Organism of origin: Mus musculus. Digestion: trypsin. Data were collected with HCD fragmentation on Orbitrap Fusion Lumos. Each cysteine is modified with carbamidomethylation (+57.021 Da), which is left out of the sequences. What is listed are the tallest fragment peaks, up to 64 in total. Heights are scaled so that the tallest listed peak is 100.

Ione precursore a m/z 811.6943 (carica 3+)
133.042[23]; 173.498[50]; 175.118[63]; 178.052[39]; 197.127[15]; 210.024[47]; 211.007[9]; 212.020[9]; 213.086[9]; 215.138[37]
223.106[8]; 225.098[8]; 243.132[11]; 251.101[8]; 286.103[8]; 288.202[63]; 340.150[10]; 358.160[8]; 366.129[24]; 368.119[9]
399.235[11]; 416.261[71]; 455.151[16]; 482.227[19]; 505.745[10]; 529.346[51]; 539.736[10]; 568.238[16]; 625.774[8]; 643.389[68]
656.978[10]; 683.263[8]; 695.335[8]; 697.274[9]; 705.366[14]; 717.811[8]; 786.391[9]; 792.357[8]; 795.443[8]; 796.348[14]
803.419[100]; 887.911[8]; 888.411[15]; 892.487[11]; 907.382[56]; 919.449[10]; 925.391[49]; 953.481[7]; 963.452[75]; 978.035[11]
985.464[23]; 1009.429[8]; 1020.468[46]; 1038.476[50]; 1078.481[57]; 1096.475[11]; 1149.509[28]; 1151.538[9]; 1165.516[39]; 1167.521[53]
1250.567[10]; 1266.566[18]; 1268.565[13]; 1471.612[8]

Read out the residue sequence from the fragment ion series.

Precursor (3+) at m/z 811.6943: neutral mass 2432.061 Da.

y-ion series, C-terminus onward, starting at 19.018 (water plus a proton):
y1 175.118: +156.100 = R
y2 288.202: +113.084 = L/I
y3 416.261: +128.059 = Q
y4 529.346: +113.085 = L/I
y5 643.389: +114.043 = N
y6 803.419: +160.030 = C(+57.02)
y7 963.452: +160.033 = C(+57.02)
y8 1078.481: +115.029 = D
y9 1165.516: +87.035 = S
y10 1266.566: +101.050 = T
Step from the last y ion to MH+: 1166.50 = an unresolved gap

The b ions, taken from the N-terminus, build up from a proton (1.007):
b2 243.132: +242.125 = a gap that may be E + L/I, or K + N (this step gives no order)
b3 358.160: +115.028 = D
b ion 695.335: +337.175 = an unresolved gap
b ion 925.391: +230.056 = perhaps D + D
b ion 1038.476: +113.085 = L/I
b ion 1167.521: +129.045 = E
b ion 1268.565: +101.044 = T

Reading, N- to C-terminus: {242.125}D{337.175}{230.056}LETSDCCNLQLR (unresolved stretches are given as masses). L is written for L/I.

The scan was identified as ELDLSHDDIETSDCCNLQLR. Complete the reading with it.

The gap of 242.125 is EL, calculated 242.127.
The gap of 337.175 is LSH, calculated 337.175.
The gap of 230.056 is DD, calculated 230.054.
Its calculated mass is 2432.058 Da, and the precursor gives 2432.061.

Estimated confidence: firm, 99%
Identified fragments:
175.118 y1
288.202 y2
416.261 y3
529.346 y4
643.389 y5
803.419 y6
963.452 y7
482.227 y7^2
1078.481 y8
539.736 y8^2
1165.516 y9
1266.566 y10
243.132 b2
358.160 b3
695.335 b6
925.391 b8
1038.476 b9
1167.521 b10
1268.565 b11
1009.429 b17^2
399.235 y3-NH3
786.391 y6-NH3
340.150 b3-H2O
792.357 b7-H2O
907.382 b8-H2O
1020.468 b9-H2O
1149.509 b10-H2O
1250.567 b11-H2O
625.774 b11-H2O^2
215.138 a2
225.098 internal SH
368.119 internal HDD
455.151 internal SHDD
133.042 imm(C(cam))